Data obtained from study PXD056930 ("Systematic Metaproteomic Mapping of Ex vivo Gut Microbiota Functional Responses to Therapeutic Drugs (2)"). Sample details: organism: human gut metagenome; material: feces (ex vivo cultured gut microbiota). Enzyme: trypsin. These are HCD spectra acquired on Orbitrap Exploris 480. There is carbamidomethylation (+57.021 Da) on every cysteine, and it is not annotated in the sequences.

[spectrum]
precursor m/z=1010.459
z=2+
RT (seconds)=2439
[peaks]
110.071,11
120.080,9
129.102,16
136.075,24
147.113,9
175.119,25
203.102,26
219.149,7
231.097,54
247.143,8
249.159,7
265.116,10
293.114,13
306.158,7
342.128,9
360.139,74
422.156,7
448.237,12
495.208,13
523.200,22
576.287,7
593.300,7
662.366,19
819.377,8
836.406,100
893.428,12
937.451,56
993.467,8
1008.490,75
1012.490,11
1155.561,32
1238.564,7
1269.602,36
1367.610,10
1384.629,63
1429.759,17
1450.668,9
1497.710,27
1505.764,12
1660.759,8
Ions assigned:
175.119  y1 +R
306.158  y2 +M
448.237  y4 +AA
576.287  y5 +Q
836.406  y7 +PY
937.451  y8 +T
1008.490  y9 +A
1155.561  y10 +F
1269.602  y11 +N
1384.629  y12 +D
1497.710  y13 +I
1660.759  y14 +Y
231.097  b2 +TE
360.139  b3 +E
523.200  b4 +Y
819.377  y7-NH3
1367.610  y12-NH3
342.128  b3-H2O
203.102  a2
495.208  a4
265.116  internal EY-CO
293.114  internal EY
422.156  internal EEY
120.080  immonium F
136.075  immonium Y
Peptide call: TEEYIDNFATPYQAAMR - near certain, 99%
Modified residues: none; Formula: C89H130N22O30S; Explained intensity: 82%; Precursor neutral mass: 2018.903 Da